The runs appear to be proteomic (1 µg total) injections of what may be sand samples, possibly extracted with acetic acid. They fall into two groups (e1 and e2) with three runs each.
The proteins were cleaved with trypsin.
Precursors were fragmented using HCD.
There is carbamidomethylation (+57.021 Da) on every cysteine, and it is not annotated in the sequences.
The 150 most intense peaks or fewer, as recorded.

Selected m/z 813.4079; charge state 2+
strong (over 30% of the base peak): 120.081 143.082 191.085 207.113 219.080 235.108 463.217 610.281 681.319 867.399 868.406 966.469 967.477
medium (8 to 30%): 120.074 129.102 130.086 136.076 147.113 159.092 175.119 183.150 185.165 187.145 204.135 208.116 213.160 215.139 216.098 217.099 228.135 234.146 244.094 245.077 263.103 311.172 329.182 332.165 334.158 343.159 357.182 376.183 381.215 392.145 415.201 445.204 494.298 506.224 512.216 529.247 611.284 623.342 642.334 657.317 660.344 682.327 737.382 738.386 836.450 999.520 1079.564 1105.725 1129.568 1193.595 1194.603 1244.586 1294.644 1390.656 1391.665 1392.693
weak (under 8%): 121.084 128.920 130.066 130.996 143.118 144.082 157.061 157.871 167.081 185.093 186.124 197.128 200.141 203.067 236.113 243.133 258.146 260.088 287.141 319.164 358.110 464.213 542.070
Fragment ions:
147.113,y1
204.135,y2
319.164,y3
376.183,y4
463.217,y5
610.281,y6
681.319,y7
867.399,y8
966.469,y9
1079.564,y10
1193.595,y11
1294.644,y12
219.080,b2
332.165,b3
660.344,b6
129.102,y1-H2O
130.086,y1-NH3
186.124,y2-H2O
445.204,y5-H2O
415.201,b4-H2O
529.247,b5-H2O
642.334,b6-H2O
191.085,a2
185.165,int(LV-CO)
187.145,int(LT-CO)
197.128,int(LT-H2O)
200.141,int(NL-CO)
207.113,int(FS-CO)
213.160,int(LV)
215.139,int(LT)
216.098,int(TN)
217.099,int(FS-H2O)
228.135,int(NL)
235.108,int(FS)
260.088,int(SGD)
311.172,int(LTN-H2O)
329.182,int(LTN)
120.081,imm. F
159.092,imm. W
121.084,imm. F isotope
208.116,int(FS-CO) isotope
236.113,int(FS) isotope
611.284,y6 isotope
682.327,y7 isotope
868.406,y8 isotope
967.477,y9 isotope
1194.603,y11 isotope
First choice: SMLTNLVWAFSGDGK
Confidence: very strong
Mods: none | Mass error: +5.7 ppm | Bond coverage: 13 of 14 | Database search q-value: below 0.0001 | Measured neutral mass: 1624.801 Da